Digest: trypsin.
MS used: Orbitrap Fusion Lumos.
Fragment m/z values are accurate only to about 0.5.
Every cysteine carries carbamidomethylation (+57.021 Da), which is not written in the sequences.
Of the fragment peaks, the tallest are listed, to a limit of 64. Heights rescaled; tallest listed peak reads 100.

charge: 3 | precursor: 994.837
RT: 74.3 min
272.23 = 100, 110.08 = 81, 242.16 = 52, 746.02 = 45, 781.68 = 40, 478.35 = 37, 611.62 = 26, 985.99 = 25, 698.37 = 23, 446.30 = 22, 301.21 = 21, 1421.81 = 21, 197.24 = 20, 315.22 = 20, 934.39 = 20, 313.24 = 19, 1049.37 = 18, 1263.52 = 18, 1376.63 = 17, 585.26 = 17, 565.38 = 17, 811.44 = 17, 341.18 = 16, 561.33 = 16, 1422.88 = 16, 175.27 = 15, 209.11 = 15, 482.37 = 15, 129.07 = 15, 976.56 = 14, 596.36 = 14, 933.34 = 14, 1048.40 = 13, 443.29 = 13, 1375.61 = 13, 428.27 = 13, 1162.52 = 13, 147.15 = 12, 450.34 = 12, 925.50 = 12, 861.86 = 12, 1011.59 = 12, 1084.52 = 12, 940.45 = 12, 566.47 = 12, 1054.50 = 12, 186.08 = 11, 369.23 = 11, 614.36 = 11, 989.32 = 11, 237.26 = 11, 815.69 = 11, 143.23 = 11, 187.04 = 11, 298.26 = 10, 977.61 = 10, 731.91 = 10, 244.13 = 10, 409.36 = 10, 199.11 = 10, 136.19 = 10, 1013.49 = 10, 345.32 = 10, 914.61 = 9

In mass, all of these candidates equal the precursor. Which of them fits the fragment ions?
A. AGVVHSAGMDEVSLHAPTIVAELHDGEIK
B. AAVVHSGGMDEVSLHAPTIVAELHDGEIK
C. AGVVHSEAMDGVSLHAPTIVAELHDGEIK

It's B: AAVVHSGGMDEVSLHAPTIVAELHDGEIK. Per candidate, the matched b and y ions number 14 for A, 18 for B and 13 for C.

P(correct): 99%
Interpreted peaks:
110.08,H immonium
143.23,b2
147.15,y1
242.16,b3
313.24,a4
341.18,b4
428.27,y4-H2O
446.30,y4
450.34,a5
478.35,b5
561.33,y5
565.38,b6
698.37,y6
746.02,b15²⁺
781.68,b16²⁺
811.44,y7
815.69,y15²⁺
914.61,y26³⁺
925.50,b10
940.45,y8
1011.59,y9
1054.50,b11
1421.81,y13
1422.88,y13+i